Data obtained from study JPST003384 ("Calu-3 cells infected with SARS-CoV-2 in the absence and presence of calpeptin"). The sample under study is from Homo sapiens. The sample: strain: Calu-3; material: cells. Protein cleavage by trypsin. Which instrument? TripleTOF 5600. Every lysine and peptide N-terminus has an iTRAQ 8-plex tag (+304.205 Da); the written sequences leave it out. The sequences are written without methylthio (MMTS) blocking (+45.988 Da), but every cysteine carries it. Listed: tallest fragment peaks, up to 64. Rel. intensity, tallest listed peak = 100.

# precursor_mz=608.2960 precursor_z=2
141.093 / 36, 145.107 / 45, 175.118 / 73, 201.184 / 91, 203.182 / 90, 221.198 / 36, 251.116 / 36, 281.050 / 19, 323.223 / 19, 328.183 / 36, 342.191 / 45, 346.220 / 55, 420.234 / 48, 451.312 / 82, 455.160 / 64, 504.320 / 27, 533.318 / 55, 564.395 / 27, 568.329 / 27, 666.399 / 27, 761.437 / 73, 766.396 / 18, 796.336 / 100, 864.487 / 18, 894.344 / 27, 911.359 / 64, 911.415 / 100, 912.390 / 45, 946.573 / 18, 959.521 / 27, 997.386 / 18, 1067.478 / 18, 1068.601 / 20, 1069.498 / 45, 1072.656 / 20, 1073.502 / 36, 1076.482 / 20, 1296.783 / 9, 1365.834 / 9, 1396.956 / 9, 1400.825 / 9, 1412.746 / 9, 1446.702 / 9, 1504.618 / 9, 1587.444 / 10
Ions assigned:
y1: 175.118
y3: 455.160
y6: 796.336
b1: 420.234
b2: 533.318
b4: 761.437
Rank 1: DLVEMCR (0.75)